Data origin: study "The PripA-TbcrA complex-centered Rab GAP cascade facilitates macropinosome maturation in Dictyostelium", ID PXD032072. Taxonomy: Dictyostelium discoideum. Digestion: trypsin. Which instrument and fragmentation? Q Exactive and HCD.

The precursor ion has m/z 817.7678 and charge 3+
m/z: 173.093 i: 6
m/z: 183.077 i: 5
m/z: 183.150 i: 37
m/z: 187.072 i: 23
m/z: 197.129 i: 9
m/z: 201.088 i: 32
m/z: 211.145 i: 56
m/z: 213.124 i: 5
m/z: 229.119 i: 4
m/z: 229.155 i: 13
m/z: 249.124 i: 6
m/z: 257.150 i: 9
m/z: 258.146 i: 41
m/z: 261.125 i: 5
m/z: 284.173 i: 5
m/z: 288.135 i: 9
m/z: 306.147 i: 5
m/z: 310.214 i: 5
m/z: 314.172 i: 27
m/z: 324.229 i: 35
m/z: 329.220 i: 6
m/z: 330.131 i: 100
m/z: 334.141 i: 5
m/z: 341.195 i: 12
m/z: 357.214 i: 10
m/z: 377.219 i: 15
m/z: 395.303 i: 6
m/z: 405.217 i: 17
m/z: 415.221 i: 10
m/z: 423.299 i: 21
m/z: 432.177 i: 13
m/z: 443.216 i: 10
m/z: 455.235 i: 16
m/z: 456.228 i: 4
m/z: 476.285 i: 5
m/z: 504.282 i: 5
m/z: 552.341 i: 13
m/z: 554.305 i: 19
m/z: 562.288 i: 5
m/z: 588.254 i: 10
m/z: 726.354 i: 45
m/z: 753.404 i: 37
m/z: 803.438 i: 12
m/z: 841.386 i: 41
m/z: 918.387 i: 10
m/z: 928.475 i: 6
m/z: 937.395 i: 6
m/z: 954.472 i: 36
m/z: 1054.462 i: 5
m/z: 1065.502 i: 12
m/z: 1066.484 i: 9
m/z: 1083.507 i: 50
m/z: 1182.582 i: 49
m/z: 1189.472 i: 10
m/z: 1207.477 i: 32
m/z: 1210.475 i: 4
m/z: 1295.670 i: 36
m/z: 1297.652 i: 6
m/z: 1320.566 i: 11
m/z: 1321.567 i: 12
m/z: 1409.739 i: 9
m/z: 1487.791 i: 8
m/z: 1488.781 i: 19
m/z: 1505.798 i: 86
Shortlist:
  GE[Methyl]ELFTGVVPILVELDGDVNGHK: low
  GEE[Methyl]LFTGVVPILVELDGDVNGHK: very low
Source protein: Green fluorescent protein (GFP, P42212) | Residues: 4-26
Fragment matches under the best match: 173.093: a2, 183.077: b2-H2O, 183.150: internal-PI-CO, 197.129: internal-VP, 201.088: b2, 211.145: internal-PI, 229.119: internal-VE, 249.124: internal-FT, 258.146: internal-TGV, 284.173: y2, 288.135: internal-FTG-H2O, 306.147: internal-FTG, 310.214: internal-VPI, 324.229: internal-PIL, 330.131: b3, 341.195: y3, 357.214: internal-TGVV, 405.217: internal-FTGV, 415.221: a4, 423.299: internal-VPIL, 443.216: b4, 455.235: y4, 552.341: internal-PILVE, 554.305: y5, 726.354: y7, 753.404: y14^2, 841.386: y8, 928.475: b9-H2O, 954.472: y9, 1065.502: y10-H2O, 1066.484: y10-NH3, 1083.507: y10, 1182.582: y11, 1295.670: y12, 1487.791: y14-H2O, 1488.781: y14-NH3, 1505.798: y14